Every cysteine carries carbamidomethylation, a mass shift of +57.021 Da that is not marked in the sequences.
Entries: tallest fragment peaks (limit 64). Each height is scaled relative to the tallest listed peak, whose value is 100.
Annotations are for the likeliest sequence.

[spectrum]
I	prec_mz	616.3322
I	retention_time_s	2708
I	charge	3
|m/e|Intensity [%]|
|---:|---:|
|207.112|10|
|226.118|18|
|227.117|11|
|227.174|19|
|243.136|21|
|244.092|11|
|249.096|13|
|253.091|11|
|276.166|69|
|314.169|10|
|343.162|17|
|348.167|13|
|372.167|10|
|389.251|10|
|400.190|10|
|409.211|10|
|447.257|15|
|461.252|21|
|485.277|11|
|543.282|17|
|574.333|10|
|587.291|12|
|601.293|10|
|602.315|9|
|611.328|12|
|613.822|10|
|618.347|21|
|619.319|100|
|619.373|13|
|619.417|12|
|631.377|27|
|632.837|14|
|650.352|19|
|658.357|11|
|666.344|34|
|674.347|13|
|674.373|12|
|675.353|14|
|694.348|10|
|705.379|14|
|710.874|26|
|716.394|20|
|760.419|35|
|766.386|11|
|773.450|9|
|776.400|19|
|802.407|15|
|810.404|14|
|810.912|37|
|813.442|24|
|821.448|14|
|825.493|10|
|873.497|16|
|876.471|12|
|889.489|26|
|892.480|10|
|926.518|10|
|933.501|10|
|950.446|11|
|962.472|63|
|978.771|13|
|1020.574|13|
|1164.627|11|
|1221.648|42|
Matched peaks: y3 389.25 | y5 631.38 | y6 760.42 | y7 873.50 | y8 1020.57 | y10 1164.63 | y11 1221.65 | y11++ 611.33 | y12++ 675.35 | y13++ 710.87 | y15++ 810.91 | b2 227.17 | y11-H2O++ 602.32 | y15-NH3++ 802.41 | b7-NH3 666.34 | b9-NH3 810.40 | IEA internal 314.17
Assignment: LIEAAQGGSFLEELNKK 0.99
PTMs: none
Precursor mass error: -4.8 ppm
Intensity explained: 29%
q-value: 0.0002
Protein's organism: Arabidopsis thaliana
Observed mass: 1845.975 Da

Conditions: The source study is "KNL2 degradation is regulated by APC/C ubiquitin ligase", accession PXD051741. The sample was taken from Arabidopsis thaliana. The sample: extract: IgG bead affinity purification, in-gel tryptic digest. Digestion of the proteins employed trypsin. Acquisition was done on maXis.